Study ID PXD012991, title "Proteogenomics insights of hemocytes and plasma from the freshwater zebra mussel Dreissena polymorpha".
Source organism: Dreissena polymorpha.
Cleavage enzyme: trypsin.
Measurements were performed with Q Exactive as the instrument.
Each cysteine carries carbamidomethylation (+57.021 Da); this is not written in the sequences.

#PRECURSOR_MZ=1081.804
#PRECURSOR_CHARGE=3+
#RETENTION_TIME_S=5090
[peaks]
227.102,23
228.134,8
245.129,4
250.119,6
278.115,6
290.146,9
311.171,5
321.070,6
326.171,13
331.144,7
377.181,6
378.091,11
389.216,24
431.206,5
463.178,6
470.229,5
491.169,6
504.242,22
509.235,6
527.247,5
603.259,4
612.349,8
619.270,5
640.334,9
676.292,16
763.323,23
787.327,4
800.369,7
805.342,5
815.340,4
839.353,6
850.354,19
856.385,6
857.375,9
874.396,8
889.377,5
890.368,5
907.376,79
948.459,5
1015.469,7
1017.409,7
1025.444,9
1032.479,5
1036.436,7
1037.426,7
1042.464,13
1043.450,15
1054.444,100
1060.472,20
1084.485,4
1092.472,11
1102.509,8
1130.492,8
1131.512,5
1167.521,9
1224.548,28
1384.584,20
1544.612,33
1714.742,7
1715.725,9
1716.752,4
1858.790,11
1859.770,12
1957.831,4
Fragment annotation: 1054.44 y_10, 907.38 y_9, 1544.61 y_14, 1224.55 y_12, 389.22 y_3, 763.32 y_7, 227.10 int(PE), 504.24 y_4, 1060.47 b_9, 1384.58 y_13, 850.35 y_8, 676.29 y_6, 1043.45 b_9-NH3, 326.17 int(PEV), 1042.46 b_9-H2O, 1858.79 y_18, 1092.47 y_21^2, 378.09 int(CCG), 857.38 b_8-NH3, 290.15 y_2, 1167.52 y_11, 874.40 b_8, 228.13 b_2, 1036.44 y_10-H2O, 331.14 int(GIC), 1037.43 y_10-NH3, 856.39 b_8-H2O, 321.07 int(CC), 1032.48 a_9, 311.17 b_3-H2O, 470.23 int(PEVGS), 527.25 int(PEVGSG), 619.27 y_5, 431.21 int(PFW), 1957.83 y_19, 245.13 int(PF)
Candidate sequences:
1. NLTEDGPFWPEVGSGICCGIFGSSGDDVDR 99%
Elemental formula: C138H203N37O50S2
Calculated mass: 3242.3921 Da
Explained intensity: 77%
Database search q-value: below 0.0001
Precursor neutral mass: 3242.390 Da
Residues the ladder does not order: N1-L2, T3-F8, P10-E11, G13-I16, D29-R30